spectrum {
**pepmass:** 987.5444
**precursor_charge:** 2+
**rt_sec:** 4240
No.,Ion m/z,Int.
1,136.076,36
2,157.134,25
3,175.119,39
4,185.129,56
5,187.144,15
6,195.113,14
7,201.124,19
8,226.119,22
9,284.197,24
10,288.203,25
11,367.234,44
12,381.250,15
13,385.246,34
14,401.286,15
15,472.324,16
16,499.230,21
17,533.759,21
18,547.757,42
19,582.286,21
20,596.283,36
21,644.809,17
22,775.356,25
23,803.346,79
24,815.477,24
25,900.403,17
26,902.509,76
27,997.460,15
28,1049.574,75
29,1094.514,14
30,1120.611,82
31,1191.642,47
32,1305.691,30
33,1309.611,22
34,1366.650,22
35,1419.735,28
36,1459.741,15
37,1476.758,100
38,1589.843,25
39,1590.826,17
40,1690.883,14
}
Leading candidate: ALVTLGNNAAFSTNQAIIR
Certainty: very strong, 99%
Other possibilities: -
PTMs: none
Share of listed intensity explained: 63%
Bonds covered: 15 of 18
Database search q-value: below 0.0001
Protein's organism: Mus musculus
Ions assigned:
| m/z | ion |
|---|---|
| 157.134 | a2 |
| 175.119 | y1 |
| 185.129 | b2 |
| 201.124 | VT internal |
| 284.197 | b3 |
| 288.203 | y2 |
| 367.234 | b4-H2O |
| 385.246 | b4 |
| 401.286 | y3 |
| 472.324 | y4 |
| 815.477 | y7 |
| 902.509 | y8 |
| 1049.574 | y9 |
| 1120.611 | y10 |
| 1191.642 | y11 |
| 1305.691 | y12 |
| 1419.735 | y13 |
| 1459.741 | y14-NH3 |
| 1476.758 | y14 |
| 1589.843 | y15 |
| 1690.883 | y16 |

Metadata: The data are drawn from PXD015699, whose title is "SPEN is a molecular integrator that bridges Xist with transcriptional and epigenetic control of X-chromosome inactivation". Sample source (organism): Mus musculus. Sample details: material: nuclear extract; extract: GFP-trap immunoprecipitate. Enzyme: trypsin. Instrument: Q Exactive HF-X (fragmentation by HCD).